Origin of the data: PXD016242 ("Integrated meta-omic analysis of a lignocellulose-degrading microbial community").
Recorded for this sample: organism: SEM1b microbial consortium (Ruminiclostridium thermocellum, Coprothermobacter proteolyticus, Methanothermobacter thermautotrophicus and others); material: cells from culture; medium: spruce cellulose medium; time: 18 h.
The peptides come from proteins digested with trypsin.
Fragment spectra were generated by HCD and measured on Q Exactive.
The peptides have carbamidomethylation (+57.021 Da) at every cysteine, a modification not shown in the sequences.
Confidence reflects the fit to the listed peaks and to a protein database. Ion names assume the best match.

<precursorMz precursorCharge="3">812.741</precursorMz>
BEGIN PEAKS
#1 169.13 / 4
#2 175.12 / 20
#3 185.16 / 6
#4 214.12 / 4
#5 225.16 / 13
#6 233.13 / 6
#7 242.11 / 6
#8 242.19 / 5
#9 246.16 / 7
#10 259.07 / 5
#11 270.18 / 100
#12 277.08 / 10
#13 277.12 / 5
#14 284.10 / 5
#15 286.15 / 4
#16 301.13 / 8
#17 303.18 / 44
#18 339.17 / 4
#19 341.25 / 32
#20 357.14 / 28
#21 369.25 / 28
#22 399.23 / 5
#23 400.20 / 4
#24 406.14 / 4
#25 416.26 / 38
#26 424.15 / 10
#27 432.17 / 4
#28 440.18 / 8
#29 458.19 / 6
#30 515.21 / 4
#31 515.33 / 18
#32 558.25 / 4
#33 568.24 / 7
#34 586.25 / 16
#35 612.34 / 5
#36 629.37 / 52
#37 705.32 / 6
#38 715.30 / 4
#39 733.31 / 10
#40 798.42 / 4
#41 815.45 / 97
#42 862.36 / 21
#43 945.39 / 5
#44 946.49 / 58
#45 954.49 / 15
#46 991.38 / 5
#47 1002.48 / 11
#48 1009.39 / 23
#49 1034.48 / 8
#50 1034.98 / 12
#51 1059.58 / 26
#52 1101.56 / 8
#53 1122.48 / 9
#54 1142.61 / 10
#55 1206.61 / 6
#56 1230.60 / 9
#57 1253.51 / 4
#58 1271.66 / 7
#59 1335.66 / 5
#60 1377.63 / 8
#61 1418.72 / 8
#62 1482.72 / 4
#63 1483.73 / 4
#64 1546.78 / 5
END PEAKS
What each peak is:
175.12 → y1
246.16 → y2
303.18 → y3
416.26 → y4
515.33 → y5
629.37 → y6
815.45 → y7
946.49 → y8
1059.58 → y9
1206.61 → y10
1335.66 → y11
1482.72 → y12
1034.48 → y19^2+
270.18 → b3
369.25 → b4
954.49 → b11
1101.56 → b12
1230.60 → b13
1377.63 → b14
286.15 → y3-NH3
399.23 → y4-NH3
612.34 → y6-NH3
798.42 → y7-NH3
1142.61 → y10-CH4SO
1271.66 → y11-CH4SO
1418.72 → y12-CH4SO
1546.78 → y14-CH4SO
1002.48 → y19-CH4SO^2+
242.19 → a3
341.25 → a4
214.12 → NV internal
242.11 → PGS internal
259.07 → EM(ox)-H2O internal
277.08 → EM(ox) internal
277.12 → FE internal
301.13 → WN internal
357.14 → PGSD internal
400.20 → WNV internal
406.14 → FEM(ox)-H2O internal
424.15 → FEM(ox) internal
432.17 → MWN internal
458.19 → PGSDT internal
515.21 → PGSDTG internal
1034.98 → y19^2+ M+1
1483.73 → y12 M+1
Proposed peptide: VGIVPGSDTGAFEM(ox)LMWNVLGAR, 99%
PTMs: oxidation on M14
Bond coverage: 14 of 22
Source protein: phosphoserine transaminase (Cthe_0295, A3DC54)
Precursor neutral mass: 2435.201 Da
Order not fixed by the main ion series: V1-I3, P5-A11